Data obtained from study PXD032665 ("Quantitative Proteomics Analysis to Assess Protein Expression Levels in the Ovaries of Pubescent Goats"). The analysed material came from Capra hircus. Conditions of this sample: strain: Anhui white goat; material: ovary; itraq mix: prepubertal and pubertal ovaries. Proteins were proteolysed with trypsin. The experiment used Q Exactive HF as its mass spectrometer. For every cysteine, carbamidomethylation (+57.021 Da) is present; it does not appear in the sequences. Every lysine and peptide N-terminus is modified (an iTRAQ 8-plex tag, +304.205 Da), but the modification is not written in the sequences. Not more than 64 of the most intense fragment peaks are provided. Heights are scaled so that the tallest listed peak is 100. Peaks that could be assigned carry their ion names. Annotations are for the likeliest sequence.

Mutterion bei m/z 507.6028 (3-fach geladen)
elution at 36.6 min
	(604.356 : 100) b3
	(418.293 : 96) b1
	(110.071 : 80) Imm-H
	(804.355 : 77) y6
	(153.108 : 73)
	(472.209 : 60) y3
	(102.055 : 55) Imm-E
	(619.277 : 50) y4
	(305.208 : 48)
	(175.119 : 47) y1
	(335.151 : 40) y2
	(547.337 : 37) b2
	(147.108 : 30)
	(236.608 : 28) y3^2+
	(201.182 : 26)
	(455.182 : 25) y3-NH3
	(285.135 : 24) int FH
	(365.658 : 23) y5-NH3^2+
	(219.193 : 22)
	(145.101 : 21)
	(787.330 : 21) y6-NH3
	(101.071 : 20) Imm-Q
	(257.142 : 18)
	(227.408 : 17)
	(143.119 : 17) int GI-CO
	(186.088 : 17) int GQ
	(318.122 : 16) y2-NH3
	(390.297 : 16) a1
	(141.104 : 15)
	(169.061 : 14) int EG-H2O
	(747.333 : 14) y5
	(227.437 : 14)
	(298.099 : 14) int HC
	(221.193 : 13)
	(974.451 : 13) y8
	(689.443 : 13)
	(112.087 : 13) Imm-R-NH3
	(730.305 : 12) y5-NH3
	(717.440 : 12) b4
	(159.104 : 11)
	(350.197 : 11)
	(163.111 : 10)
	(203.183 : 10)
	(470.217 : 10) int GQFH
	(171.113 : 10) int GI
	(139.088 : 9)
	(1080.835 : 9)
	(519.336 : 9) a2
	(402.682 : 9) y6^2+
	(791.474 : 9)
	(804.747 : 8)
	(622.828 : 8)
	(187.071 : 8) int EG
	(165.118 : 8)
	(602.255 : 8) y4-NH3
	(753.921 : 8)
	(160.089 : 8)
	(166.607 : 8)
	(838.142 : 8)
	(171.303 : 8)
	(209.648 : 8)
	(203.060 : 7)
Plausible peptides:
- LEGIGQFHCR | 99%
Modified residues: only the fixed ones
Elemental formula: C59[13C]7H105N20[15N]O18S
Calculated monoisotopic mass: 1519.7872 Da
Intensity explained: 68%
Observed mass: 1519.787 Da
Stretches of unproven order: none